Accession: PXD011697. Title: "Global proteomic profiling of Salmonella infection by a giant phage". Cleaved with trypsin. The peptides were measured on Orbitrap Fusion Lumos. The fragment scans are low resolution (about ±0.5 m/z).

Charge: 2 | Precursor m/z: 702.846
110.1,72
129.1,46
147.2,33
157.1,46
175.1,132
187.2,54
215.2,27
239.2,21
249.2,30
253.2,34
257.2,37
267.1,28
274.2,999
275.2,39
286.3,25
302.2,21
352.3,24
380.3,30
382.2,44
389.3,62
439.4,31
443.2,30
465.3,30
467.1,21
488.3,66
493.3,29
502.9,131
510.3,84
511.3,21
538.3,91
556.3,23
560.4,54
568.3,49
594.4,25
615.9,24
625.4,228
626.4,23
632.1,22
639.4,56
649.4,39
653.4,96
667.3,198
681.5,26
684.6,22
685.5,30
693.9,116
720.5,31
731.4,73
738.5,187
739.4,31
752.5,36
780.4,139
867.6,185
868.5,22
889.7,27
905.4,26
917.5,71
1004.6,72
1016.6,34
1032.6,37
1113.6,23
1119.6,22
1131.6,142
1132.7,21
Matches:
* VGEDHEIHVDVR: high, 99%
Mods: none; Explained intensity: 77%; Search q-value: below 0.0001; Observed mass: 1403.677 Da; Stretches of unproven order: none
Fragment assignments: {"110.1": "imm. H", "129.1": "a2", "157.1": "b2", "175.1": "y1", "257.2": "y2-NH3", "274.2": "y2", "286.3": "b3", "389.3": "y3", "488.3": "y4", "502.9": "y8(2+)", "510.3": "a5", "538.3": "b5", "560.4": "y9(2+)", "625.4": "y5", "626.4": "y5+i", "649.4": "b6-H2O", "653.4": "y11(2+)", "667.3": "b6", "693.9": "prec-H2O(2+)", "720.5": "y6-H2O", "738.5": "y6", "739.4": "y6+i", "780.4": "b7", "867.6": "y7", "868.5": "y7+i", "917.5": "b8", "1004.6": "y8", "1016.6": "b9", "1113.6": "b10-H2O", "1119.6": "y9", "1131.6": "b10", "1132.7": "b10+i"}